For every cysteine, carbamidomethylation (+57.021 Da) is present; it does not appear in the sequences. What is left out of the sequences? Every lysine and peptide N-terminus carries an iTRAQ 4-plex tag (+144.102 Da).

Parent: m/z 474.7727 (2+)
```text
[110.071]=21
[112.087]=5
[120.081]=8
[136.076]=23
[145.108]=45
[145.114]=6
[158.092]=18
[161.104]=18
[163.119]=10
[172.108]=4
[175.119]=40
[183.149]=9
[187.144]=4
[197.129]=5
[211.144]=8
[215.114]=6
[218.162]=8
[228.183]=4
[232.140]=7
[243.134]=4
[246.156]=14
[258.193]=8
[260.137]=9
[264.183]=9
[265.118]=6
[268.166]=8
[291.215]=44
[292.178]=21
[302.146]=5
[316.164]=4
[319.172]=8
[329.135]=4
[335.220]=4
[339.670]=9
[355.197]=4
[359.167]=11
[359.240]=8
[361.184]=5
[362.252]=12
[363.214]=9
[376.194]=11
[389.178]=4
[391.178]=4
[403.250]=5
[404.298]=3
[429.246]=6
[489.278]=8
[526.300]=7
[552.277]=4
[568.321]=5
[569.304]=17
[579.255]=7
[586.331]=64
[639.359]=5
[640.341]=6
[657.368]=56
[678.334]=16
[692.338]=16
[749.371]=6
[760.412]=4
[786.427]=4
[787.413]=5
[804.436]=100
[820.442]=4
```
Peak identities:
y_1 +R: 175.119
y_2 +G: 232.140
y_3 +S: 319.172
y_4 +G: 376.194
y_5 +L: 489.278
y_6 +P: 586.331
y_7 +A: 657.368
b_1 +F: 292.178
b_2 +A: 363.214
y_1-NH3: 158.092
y_2-NH3: 215.114
y_3-NH3: 302.146
y_4-NH3: 359.167
y_6-H2O: 568.321
y_6-NH3: 569.304
y_7-H2O: 639.359
y_7-NH3: 640.341
a_1: 264.183
a_2: 335.220
int(PLG): 268.166
int(PLGS): 355.197
imm(R-NH3): 112.087
imm(F): 120.081
intact tag: 145.108
Top candidate: FAPLGSGR
Estimated confidence: 0.99
Modified residues: only the fixed ones; Molecular formula: C40[13C]3H69N12[15N]O11; Error: -0.2 ppm; Matched intensity: 46%; Bonds covered: 7 of 7; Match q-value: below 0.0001; Protein: Cilia and flagella-associated protein 47 (Cfap47, A0A0G2JEB6); Protein's organism: Mus musculus; Observed mass: 947.531 Da; Stretches of unproven order: none

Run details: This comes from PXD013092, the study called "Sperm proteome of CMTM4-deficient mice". Origin (species): Mus musculus. Sample details: material: sperm; itraq mix: Cmtm4 knockout and wild type. Protease for the digest: trypsin. Data acquired on Q Exactive.